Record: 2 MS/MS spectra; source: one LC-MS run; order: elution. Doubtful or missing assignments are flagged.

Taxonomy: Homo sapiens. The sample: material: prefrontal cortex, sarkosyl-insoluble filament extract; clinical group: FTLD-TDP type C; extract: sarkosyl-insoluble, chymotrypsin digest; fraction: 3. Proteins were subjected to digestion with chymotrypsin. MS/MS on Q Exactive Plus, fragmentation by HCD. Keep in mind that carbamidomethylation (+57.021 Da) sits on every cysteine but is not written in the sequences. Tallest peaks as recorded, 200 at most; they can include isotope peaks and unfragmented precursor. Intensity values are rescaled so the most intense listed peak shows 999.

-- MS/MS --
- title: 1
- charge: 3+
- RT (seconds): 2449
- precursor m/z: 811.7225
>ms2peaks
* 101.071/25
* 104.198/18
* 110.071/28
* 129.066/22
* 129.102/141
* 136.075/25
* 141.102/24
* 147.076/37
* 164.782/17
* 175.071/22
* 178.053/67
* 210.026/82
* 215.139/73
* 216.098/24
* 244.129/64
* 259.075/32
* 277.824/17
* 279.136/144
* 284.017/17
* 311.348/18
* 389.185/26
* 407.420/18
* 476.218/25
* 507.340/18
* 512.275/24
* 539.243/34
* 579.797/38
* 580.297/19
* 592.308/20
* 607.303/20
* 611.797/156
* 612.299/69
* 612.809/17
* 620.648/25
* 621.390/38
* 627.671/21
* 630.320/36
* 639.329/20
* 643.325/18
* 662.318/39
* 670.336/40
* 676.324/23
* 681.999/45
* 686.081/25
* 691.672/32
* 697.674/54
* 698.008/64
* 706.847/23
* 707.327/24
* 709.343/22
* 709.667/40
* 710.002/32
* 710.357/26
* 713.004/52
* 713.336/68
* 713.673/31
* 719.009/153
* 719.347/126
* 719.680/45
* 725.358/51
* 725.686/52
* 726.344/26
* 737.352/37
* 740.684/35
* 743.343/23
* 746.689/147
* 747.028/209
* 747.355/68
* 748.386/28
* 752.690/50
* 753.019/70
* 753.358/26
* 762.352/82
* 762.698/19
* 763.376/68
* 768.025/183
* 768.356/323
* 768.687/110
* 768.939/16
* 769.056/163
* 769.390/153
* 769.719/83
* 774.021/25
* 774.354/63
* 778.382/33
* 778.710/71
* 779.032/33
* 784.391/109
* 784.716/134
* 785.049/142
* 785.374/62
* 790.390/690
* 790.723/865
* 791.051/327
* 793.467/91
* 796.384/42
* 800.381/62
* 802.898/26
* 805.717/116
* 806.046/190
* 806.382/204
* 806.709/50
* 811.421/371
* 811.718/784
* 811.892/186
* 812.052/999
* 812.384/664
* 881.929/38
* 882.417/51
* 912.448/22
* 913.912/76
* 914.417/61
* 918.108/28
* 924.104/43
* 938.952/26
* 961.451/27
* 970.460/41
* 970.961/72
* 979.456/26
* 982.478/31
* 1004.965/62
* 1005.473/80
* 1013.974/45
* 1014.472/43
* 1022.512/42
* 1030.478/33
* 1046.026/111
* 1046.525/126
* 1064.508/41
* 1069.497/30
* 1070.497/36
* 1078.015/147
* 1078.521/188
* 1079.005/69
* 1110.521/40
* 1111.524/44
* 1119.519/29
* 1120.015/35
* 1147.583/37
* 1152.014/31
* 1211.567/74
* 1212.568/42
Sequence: SSSKRM[+15.9949]NTGEKTTMRDLSQM[+15.9949]L (90%)
Bonds covered: 9 of 20; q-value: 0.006
Explained peaks: 101.071 = immonium Q, 147.076 = a2, 175.071 = b2, 215.139 = y2-CH4SO, 279.136 = y2, 389.185 = y3-H2O, 476.218 = y4-H2O, 539.243 = b10-NH3++, 607.303 = y5, 611.797 = b11++, 612.299 = b11++ iso1, 662.318 = b12++, 670.336 = y11++, 726.344 = y12-NH3++, 763.376 = y13++, 790.390 = p-CH4SO+++, 790.723 = p-CH4SO+++ iso1, 791.051 = p-CH4SO+++ iso2, 805.717 = p-H2O+++, 806.046 = p-NH3+++, 806.382 = p-NH3+++ iso1, 806.709 = p-NH3+++ iso2, 811.718 = p+++, 812.052 = p+++ iso1, 812.384 = p+++ iso2, 913.912 = b16++, 914.417 = b16++ iso1, 961.451 = b17-H2O++, 970.460 = b17++, 970.961 = b17++ iso1, 1004.965 = b18-H2O++, 1005.473 = b18-H2O++ iso1, 1013.974 = b18++, 1014.472 = b18++ iso1, 1046.525 = y9-CH4SO, 1069.497 = b19-NH3++, 1078.015 = b19++, 1078.521 = b19++ iso1, 1110.521 = y9, 1111.524 = y9 iso1, 1211.567 = y10, 1212.568 = y10 iso1

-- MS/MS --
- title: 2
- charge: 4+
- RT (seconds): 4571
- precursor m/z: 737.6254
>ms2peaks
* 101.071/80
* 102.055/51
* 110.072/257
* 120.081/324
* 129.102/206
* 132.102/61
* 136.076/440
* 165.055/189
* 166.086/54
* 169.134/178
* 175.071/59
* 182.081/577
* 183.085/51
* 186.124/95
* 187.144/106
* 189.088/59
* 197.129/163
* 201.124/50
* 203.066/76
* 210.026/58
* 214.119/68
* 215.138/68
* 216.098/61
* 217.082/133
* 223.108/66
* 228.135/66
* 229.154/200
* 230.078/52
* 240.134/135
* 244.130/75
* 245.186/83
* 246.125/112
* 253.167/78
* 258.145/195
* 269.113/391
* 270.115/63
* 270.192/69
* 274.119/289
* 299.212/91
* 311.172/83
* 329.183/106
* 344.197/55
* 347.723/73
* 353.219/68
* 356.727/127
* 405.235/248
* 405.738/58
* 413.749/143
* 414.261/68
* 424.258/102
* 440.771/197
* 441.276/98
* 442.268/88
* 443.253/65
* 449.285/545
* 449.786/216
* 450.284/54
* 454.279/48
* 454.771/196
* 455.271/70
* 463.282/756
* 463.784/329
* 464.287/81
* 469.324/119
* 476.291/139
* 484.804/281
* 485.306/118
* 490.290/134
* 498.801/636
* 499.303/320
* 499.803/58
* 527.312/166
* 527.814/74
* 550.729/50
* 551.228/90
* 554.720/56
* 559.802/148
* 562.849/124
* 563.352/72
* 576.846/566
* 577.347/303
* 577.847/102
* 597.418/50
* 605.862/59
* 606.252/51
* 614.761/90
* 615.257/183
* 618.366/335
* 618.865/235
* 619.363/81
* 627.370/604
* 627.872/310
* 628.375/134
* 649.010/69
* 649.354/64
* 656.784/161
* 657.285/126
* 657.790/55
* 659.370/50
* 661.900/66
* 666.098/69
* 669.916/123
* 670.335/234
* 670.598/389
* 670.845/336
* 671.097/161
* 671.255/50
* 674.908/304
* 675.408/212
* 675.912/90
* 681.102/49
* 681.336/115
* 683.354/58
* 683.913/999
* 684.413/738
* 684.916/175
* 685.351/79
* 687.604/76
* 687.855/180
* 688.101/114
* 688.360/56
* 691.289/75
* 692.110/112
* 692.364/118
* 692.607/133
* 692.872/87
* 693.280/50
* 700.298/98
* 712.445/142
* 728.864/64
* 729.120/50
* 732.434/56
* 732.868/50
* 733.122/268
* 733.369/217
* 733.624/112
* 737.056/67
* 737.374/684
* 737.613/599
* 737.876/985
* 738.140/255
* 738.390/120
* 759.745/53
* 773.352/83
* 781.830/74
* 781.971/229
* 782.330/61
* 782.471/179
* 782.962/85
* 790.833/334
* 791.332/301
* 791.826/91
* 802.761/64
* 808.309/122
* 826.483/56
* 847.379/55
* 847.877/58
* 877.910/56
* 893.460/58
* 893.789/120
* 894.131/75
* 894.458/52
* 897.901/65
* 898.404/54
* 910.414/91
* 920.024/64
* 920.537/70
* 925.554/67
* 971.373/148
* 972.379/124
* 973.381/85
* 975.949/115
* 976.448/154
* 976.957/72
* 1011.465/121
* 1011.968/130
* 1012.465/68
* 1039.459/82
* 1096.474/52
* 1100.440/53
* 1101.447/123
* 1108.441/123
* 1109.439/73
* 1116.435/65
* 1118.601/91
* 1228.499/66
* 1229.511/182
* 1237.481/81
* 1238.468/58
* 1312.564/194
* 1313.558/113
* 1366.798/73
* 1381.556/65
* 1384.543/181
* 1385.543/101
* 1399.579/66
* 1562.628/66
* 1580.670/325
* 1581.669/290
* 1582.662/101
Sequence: no confident match